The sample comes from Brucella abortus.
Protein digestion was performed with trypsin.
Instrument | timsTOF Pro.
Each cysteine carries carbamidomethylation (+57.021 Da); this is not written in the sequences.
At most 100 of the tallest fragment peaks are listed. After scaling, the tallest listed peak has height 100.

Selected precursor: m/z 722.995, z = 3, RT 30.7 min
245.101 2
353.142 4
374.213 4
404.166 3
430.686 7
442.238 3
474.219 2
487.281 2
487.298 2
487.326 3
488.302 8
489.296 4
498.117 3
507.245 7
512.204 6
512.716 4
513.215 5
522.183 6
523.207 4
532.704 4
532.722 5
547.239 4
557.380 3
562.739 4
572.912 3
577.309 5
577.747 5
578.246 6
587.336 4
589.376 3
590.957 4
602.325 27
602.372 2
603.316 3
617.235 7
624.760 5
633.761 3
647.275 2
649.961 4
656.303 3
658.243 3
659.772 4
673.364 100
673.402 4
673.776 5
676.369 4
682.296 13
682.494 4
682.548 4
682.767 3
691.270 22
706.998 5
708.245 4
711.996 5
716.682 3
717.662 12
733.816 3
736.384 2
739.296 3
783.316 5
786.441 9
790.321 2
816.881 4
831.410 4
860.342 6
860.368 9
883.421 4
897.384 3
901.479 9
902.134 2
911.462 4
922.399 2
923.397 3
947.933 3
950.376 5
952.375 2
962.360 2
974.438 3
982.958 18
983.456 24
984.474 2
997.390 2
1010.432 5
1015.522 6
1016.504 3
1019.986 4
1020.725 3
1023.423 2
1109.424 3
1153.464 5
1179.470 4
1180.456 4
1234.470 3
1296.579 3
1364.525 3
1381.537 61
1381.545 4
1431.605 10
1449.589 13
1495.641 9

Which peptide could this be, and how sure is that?
MAAEDRDAYENDIADLQAR
Confidence in the match: 0.99

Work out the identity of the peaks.
374.213 y3
487.298 y4
602.325 y5
673.364 y6
786.441 y7
901.479 y8
1015.522 y9
982.958 y17++
860.368 b8
430.686 b8++
1023.423 b9
512.204 b9++
633.761 b11++
1381.537 b12
691.270 b12++
783.316 b14++
897.384 b16++
442.238 y8-H2O++
816.881 y14-NH3++
974.438 y17-NH3++
624.760 b11-H2O++
1364.525 b12-NH3
682.767 b12-NH3++
739.296 b13-NH3++
522.183 internal YEND
983.456 y17++ 13C

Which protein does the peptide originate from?
Uncharacterized protein (BruAb1_0339, Q57F45), residues 68 to 86.